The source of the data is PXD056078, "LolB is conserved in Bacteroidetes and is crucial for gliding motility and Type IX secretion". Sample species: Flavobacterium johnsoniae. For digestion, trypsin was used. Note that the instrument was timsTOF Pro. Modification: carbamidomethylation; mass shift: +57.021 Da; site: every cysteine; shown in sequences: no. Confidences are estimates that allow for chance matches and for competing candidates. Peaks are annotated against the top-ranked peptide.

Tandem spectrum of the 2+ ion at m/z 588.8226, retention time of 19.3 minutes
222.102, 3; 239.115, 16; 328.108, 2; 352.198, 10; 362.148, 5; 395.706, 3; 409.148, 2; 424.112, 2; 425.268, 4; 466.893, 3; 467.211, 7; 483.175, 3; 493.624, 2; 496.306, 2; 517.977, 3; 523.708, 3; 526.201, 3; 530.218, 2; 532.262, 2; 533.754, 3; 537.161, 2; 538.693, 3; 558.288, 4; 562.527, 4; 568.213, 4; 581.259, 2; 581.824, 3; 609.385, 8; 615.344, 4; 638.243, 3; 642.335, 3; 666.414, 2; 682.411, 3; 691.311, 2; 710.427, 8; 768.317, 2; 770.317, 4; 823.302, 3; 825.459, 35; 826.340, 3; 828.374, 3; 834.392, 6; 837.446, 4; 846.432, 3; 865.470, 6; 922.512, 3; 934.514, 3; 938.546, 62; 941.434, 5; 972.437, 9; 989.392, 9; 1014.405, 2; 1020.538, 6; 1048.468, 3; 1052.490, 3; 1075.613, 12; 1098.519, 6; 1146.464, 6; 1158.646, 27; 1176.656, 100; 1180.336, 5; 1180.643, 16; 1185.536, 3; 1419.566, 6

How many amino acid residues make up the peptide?
Number of residues: 10.

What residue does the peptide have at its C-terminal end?
Arginine, written R.

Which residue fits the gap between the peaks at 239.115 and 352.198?
The observed gap, 113.083, agrees with the residue mass of leucine or isoleucine (L/I), 113.084.

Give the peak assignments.
425.268 y3 +IHR, 496.306 y4 +A, 609.385 y5 +L, 710.427 y6 +T, 825.459 y7 +D, 938.546 y8 +I, 1075.613 y9 +H, 239.115 b2 +TH, 352.198 b3 +I, 865.470 b8, 1176.656 precursor

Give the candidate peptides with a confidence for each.
THIDTLAIHR
Assignment confidence: highly likely

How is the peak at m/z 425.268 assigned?
m/z 425.268 is assigned as y3, that is, the last 3 residues (IHR), charge 1+.

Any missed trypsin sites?
Count: 0.